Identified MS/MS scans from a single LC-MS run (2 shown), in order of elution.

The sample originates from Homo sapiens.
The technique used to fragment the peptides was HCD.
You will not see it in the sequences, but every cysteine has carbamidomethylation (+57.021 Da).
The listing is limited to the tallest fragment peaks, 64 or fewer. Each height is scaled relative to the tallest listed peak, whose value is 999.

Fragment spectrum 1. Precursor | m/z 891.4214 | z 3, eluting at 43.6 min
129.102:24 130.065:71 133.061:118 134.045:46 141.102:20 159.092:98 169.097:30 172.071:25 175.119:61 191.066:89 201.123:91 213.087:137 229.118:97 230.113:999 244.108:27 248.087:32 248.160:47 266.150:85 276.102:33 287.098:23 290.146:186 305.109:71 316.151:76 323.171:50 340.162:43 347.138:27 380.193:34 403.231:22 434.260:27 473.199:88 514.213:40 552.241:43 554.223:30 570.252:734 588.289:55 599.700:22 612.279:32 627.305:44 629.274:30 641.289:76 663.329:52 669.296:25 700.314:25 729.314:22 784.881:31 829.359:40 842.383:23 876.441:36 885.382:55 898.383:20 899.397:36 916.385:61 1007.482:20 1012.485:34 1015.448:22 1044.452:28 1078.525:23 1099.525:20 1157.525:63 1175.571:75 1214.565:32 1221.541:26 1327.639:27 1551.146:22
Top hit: DLSPSEAESQLGLSTAAVGAM(ox)APPAGGGD [99%]
Modifications: oxidation on M21; Mass error: +5.3 ppm; Share of listed intensity explained: 46%; Protein: Adenosylhomocysteinase 3 (AHCYL2, Q96HN2)
Fragment matches:
y1: 134.045
internal GGG: 172.071
y2: 191.066
a2: 201.123
b2: 229.118
y3: 248.087
internal APP: 266.150
internal GAM(ox): 276.102
y4-H2O: 287.098
y4: 305.109
b3: 316.151
internal PPAG: 323.171
internal PAGGG: 340.162
internal GAM(ox)A: 347.138
internal PPAGG: 380.193
y6: 473.199
internal PSEAE: 514.213
y7-H2O: 552.241
y7: 570.252
b6: 629.274
y8: 641.289
b7: 700.314
b8: 829.359
b9-H2O: 898.383
b9: 916.385
y12: 1015.448
b10: 1044.452
b11: 1157.525
b12: 1214.565
b13: 1327.639

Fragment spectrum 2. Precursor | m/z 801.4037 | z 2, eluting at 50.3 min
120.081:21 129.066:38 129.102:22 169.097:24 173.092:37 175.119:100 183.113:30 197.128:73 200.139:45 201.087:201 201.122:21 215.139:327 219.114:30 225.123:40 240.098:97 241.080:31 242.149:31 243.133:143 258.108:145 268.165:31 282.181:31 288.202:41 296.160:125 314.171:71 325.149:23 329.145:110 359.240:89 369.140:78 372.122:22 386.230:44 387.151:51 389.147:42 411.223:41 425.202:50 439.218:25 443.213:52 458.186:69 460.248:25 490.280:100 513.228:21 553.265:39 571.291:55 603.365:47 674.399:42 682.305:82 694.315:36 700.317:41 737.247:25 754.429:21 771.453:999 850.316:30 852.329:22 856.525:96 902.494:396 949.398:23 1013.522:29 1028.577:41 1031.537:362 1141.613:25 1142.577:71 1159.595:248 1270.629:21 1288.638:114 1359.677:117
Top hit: EIAEQEMPALMALR [99%]
Modifications: none; Mass error: -1.5 ppm; Share of listed intensity explained: 85%; Protein: Adenosylhomocysteinase 3 (AHCYL2, Q96HN2)
Fragment matches:
internal PA: 169.097
internal AE-CO: 173.092
y1: 175.119
internal AE: 201.087
a2: 215.139
b2-H2O: 225.123
internal EQ-H2O: 240.098
b2: 243.133
internal EQ: 258.108
internal PAL: 282.181
y2: 288.202
b3-H2O: 296.160
b3: 314.171
internal AEQ: 329.145
y3: 359.240
internal EQE-H2O: 369.140
y7++: 386.230
internal EQE: 387.151
internal QEM: 389.147
b4-H2O: 425.202
b4: 443.213
internal AEQE: 458.186
y4: 490.280
b5-H2O: 553.265
y10-H2O++: 571.291
y5: 603.365
y6: 674.399
b6-H2O: 682.305
b6: 700.317
y7-NH3: 754.429
y7: 771.453
y8: 902.494
y9-H2O: 1013.522
y9: 1031.537
y10-NH3: 1142.577
y10: 1159.595
y11-H2O: 1270.629
y11: 1288.638
y12: 1359.677